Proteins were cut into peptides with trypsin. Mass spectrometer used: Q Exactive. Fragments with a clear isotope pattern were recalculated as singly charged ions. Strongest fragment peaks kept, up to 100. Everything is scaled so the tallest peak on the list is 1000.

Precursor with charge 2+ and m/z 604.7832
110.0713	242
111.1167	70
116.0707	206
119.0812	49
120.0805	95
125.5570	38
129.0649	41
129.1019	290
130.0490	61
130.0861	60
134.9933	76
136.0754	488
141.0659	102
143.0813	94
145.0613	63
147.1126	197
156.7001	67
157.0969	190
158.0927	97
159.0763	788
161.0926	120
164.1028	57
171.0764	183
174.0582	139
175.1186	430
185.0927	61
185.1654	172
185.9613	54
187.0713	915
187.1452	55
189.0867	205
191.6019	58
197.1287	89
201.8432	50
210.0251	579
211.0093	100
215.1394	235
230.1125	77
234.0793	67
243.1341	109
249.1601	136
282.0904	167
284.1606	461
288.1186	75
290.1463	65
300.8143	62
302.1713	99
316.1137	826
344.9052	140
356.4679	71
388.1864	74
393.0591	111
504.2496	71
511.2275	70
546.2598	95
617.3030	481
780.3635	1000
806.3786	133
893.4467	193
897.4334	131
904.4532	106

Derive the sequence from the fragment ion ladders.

The precursor m/z of 604.7832 at charge 2+ translates to a neutral mass of 1207.552 Da.

y-ion ladder, read starting at the C-terminus, from H2O plus a proton (19.018):
y1 175.1186: +156.1008 = R
y2 290.1463: +115.0277 = D
y4 546.2598: +256.1135 = a mass that would fit Q + Q
y5 617.3030: +71.0432 = A
y6 780.3635: +163.0605 = Y
y7 893.4467: +113.0832 = L/I
Step from the last y ion to MH+: 315.11 = a gap (could be E + W, in either order)

b series, N-terminal residue first, counted from a proton (1.007):
b(n) 187.0713: +186.0640 = a gap (could be W, or A + D, or E + G, in either order)
b(n) 316.1137: +129.0424 = E

From these steps alone: (186.0640 Da)ELYA(256.1135 Da)DR. Leu and Ile weigh the same, so both are written L.

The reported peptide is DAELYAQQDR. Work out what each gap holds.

Gap 186.0640 -> DA (186.064)
Gap 256.1135 -> QQ (256.117)
Whole peptide: calculated 1207.547 Da, measured 1207.552.

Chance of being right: 99%
Explained peaks:
| m/z | ion |
|---|---|
| 136.08 | immonium Y |
| 158.09 | y1-NH3 |
| 159.08 | a2 |
| 175.12 | y1 |
| 187.07 | b2 |
| 215.14 | internal EL-CO |
| 243.13 | internal EL |
| 288.12 | a3 |
| 290.15 | y2 |
| 316.11 | b3 |
| 546.26 | y4 |
| 617.30 | y5 |
| 780.36 | y6 |
| 893.45 | y7 |